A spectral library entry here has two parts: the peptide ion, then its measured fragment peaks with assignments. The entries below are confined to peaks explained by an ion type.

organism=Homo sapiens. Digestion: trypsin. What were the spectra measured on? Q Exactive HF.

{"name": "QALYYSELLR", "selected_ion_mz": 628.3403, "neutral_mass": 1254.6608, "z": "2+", "m_z": [112.088,136.076,157.134,158.093,172.109,175.120,182.093,183.077,185.129,199.181,200.104,217.083,227.176,249.161,271.178,277.157,288.205,295.178,296.161,299.139,313.189,327.133,330.168,362.137,380.145,384.264,401.289,458.241,459.225,493.228,530.332,600.334,617.364,619.335,763.407,780.429,837.379,925.479,926.469,943.492,950.461,1056.577,1127.613], "abundance": [2,100,94,4,29,33,42,6,33,3,29,2,4,9,5,3,5,15,11,7,21,3,4,2,3,3,11,4,4,2,8,2,53,28,3,93,3,2,2,84,2,71,14], "label": ["Imm-R-NH3","Imm-Y","int. AL-CO","y1-NH3","a2","y1","b2-H2O","b2-NH3","int. AL","int. LL-CO","b2","int. SE","int. LL","int. LY-CO","y2-NH3","int. LY","y2","b3-H2O","b3-NH3","int. YY-CO","b3","int. YY","int. SEL","int. YSE-H2O","int. YSE","y3-NH3","y3","b4-H2O","b4-NH3","int. YSEL","y4","y5-NH3","y5","precursor-H2O^2","y6-NH3","y6","b7-H2O","y7-H2O","y7-NH3","y7","b8-H2O","y8","y9"]}
Reliability: very high, 99%

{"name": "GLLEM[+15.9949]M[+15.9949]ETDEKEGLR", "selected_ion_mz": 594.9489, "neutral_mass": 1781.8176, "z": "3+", "m_z": [143.119,158.094,171.114,175.120,229.121,288.206,345.228,474.267,602.363,612.291,653.805,685.809,731.410,846.434,947.488,1076.522,1159.572], "abundance": [100,14,42,67,15,11,21,31,9,14,24,16,20,20,30,22,12], "label": ["a2","y1-NH3","b2","y1","y4-NH3^2","y2","y3","y4","y5","y10^2","y11-CH4SO^2","y11^2","y6","y7","y8","y9","y10-CH4SO"]}
Reliability: very high, 99%

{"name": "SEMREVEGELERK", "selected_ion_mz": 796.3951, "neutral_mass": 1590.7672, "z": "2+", "m_z": [112.087,129.103,130.087,147.113,189.088,217.083,286.187,303.215,487.201,504.224,545.344,616.240,633.269,679.353,679.846,688.356,723.341,731.409,787.389,787.884,860.452,861.378,959.517,1047.445,1070.550,1088.563,1160.531,1227.631,1289.572,1358.677], "abundance": [4,12,3,8,6,13,6,18,4,8,13,5,5,4,11,100,33,26,34,83,11,22,13,26,5,16,8,5,22,4], "label": ["Imm-R-NH3","y1-H2O","y1-NH3","y1","a2","b2","y2-NH3","y2","b4-NH3","b4","y4","b5-NH3","b5","y11-H2O^2","y11-NH3^2","y11^2","b12^2","y6","precursor-H2O^2","precursor-NH3^2","y7","b7","y8","b9","y9-H2O","y9","b10","y10-NH3","b11","y11-NH3"]}
Reliability: very high, 99%

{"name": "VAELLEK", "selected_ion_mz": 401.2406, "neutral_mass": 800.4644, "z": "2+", "m_z": [129.103,130.087,143.118,147.113,171.114,258.146,276.157,300.157,338.210,356.220,389.241,427.260,502.326,613.358,631.368,702.406], "abundance": [60,27,80,61,50,56,37,6,5,13,35,10,30,15,45,100], "label": ["y1-H2O","y1-NH3","a2","y1","b2","y2-H2O","y2","b3","int. ELL-H2O","int. ELL","y3","int. AELL","y4","y5-H2O","y5","y6"]}
Reliability: very high, 99%